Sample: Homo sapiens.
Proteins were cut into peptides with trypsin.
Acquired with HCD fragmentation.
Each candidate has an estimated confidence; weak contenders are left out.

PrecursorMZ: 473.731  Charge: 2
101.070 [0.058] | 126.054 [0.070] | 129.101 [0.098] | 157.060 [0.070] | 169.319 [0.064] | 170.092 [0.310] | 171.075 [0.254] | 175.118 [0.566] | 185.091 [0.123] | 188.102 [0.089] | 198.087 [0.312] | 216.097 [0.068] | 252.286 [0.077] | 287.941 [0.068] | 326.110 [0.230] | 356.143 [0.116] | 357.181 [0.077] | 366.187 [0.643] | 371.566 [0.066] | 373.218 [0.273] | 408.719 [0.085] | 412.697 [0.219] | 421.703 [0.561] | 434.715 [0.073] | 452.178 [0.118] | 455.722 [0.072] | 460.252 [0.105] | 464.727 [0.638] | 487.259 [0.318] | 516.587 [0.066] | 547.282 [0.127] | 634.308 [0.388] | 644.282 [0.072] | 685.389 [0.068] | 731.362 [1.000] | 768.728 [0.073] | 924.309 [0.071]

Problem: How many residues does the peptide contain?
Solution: 9 residues.

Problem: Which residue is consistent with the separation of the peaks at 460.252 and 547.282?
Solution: The two peaks differ by 87.030; this matches serine (S), residue mass 87.032.

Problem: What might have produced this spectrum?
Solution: {"QSPSSSPTR": "99%"}

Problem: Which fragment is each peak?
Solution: 731.36 [y7], 366.19 [y7(2+)], 464.73 [parent-H2O(2+)], 175.12 [y1], 634.31 [y6], 198.09 [b2-H2O], 373.22 [y3], 547.28 [y5], 185.09 [internal-SP], 460.25 [y4], 188.10 [a2], 357.18 [y7-H2O(2+)], 216.10 [b2], 101.07 [a1]

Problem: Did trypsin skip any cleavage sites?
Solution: None present.

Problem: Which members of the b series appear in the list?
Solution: b2.

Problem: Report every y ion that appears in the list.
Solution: y1, y3, y4, y5, y6 and y7.

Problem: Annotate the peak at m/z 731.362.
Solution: The peak at m/z 731.362 belongs to y7, i.e. the last 7 residues (PSSSPTR), charge 1+.